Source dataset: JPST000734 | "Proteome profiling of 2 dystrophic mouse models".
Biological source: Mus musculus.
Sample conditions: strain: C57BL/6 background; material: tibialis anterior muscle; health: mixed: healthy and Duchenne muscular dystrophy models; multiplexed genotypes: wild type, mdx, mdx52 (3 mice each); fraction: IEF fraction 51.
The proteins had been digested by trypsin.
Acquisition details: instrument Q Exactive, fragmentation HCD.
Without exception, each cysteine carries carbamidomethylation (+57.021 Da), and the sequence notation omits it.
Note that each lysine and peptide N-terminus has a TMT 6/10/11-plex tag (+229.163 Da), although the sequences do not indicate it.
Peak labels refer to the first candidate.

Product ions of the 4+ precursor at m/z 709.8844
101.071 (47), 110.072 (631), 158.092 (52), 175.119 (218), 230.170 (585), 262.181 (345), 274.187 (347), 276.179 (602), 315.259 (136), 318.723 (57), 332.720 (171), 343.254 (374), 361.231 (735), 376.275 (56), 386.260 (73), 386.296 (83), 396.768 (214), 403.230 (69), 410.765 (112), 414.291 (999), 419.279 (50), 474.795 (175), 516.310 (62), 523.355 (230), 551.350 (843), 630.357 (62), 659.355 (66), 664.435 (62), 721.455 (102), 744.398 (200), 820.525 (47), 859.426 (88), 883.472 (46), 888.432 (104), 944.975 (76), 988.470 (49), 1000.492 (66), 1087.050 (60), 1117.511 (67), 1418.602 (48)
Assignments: 101.071: immonium Q; 110.072: immonium H; 158.092: y1-NH3; 175.119: y1; 230.170: whole tag; 274.187: y2; 276.179: b3++; 315.259: a1; 332.720: b4++; 343.254: b1; 361.231: b5++; 386.296: a2; 403.230: y3; 410.765: b6++; 414.291: b2; 474.795: b7++; 516.310: y4; 523.355: a3; 551.350: b3; 630.357: y5; 659.355: KGED internal; 664.435: b4; 721.455: b5; 744.398: y6; 820.525: b6; 859.426: y7; 888.432: y13++; 944.975: y14++; 988.470: y8; 1000.492: y15-NH3++; 1087.050: y17++; 1117.511: y9; 1418.602: y12
Candidate: LAHLGVQIKGEDEEDNNLEVR, very strong, 99%
Monoisotopic mass: 2835.5132 Da
Cleavages seen: 18 of 20
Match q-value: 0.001
Source protein: Dolichyl-diphosphooligosaccharide--protein glycosyltransferase subunit 1 (Rpn1, Q91YQ5)
Location: 82-102
Observed mass: 2835.508 Da
Order not shown by the fragments: G10-D12